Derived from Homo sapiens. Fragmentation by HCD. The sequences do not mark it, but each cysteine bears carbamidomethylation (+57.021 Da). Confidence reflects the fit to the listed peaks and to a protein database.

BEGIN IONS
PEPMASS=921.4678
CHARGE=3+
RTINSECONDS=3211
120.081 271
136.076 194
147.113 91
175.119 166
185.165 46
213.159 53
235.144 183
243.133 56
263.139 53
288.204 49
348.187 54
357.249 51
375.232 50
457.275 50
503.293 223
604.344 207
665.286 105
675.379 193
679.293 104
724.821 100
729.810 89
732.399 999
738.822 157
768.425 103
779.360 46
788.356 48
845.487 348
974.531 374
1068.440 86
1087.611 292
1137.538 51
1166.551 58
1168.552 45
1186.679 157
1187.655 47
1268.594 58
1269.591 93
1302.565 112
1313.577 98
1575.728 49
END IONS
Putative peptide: YVGSTPHGTEQGDFVVLELGATGASLR with an M+1 precursor [highly likely, 90%]
Calculated mass: 2760.3719 Da
Explained intensity: 78%
Backbone bonds with an ion: 14 of 26
From protein: Hexokinase-3 (HK3, P52790)
Species: Homo sapiens
Order not shown by the fragments: Y1-V2, G3-D13, G23-A24
Interpreted peaks: y(1) 175.119 | y(2) 288.204 | y(3) 375.232 | y(5) 503.293 | y(6) 604.344 | y(7) 675.379 | y(8) 732.399 | y(9) 845.487 | y(10) 974.531 | y(11) 1087.611 | y(12) 1186.679 | b(2) 263.139 | b(13)++ 665.286 | b(14)++ 738.822 | b(15)++ 788.356 | b(14)-H2O++ 729.810 | b(15)-H2O++ 779.360 | a(2) 235.144 | internal-VL-CO 185.165 | internal-VL 213.159 | internal-LE 243.133 | Imm-F 120.081 | Imm-Y 136.076